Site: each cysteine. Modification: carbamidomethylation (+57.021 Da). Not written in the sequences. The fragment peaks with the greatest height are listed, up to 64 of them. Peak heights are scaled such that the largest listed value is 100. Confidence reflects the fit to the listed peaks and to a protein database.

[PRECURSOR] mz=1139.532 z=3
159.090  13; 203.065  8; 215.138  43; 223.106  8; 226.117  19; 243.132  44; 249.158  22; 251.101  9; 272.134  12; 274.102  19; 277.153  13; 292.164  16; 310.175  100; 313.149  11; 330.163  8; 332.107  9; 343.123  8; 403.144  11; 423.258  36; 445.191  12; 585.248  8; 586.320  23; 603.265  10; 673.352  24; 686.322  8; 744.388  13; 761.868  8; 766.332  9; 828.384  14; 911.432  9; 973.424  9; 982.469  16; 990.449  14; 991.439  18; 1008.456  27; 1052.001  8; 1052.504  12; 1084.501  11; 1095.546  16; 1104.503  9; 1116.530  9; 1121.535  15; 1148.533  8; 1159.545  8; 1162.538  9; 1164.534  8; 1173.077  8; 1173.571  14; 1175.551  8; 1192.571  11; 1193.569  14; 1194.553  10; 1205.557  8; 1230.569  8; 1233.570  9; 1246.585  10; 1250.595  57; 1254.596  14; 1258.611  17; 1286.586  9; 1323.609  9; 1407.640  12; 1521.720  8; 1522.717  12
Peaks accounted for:
159.090,imm W
203.065,int. SD
215.138,a2
223.106,int. SY-CO
243.132,b2
249.158,int. YL-CO
251.101,int. SY
272.134,int. DR
274.102,int. SDA
277.153,int. YL
292.164,y2-H2O
310.175,y2
330.163,b3
332.107,int. ESD
403.144,int. ESDA
423.258,y3
445.191,b4
585.248,b6-H2O
586.320,y4
603.265,b6
673.352,y5
744.388,y6
990.449,b9-H2O
991.439,b9-NH3
1008.456,b9
1104.503,b10-NH3
1121.535,b10
1148.533,y20²⁺
1175.551,b11-NH3
1192.571,b11
1193.569,y10
1233.570,y11-NH3
1250.595,y11
1286.586,b23²⁺
1323.609,b12
1407.640,b26-NH3²⁺
1521.720,y13
1522.717,y13 13C
Assignment: LESDASNKYLAMAAW[+15.9949]LDRN[+0.9840]GYANTASYLYK
Confidence: 60%
Competing matches: LESDASNKYLAM[+15.9949]AAWLDRN[+0.9840]GYANTASYLYK (confidence 20%); LESDASNKYLAM[+15.9949]AAWLDRNGYAN[+0.9840]TASYLYK (confidence 15%)
From protein: Ferritin (Fjoh_0690, A5FM49) | Taxon: Flavobacterium johnsoniae | Precursor neutral mass: 3415.574 Da

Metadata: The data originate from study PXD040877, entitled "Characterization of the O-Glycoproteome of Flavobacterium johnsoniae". The sample was taken from Flavobacterium johnsoniae UW101. Conditions of this sample: strain: UW101; material: soluble fraction; extract: SDS-PAGE gel bands, trypsin digest. Protein cleavage by trypsin. The mass spectrometer was Orbitrap Fusion Lumos.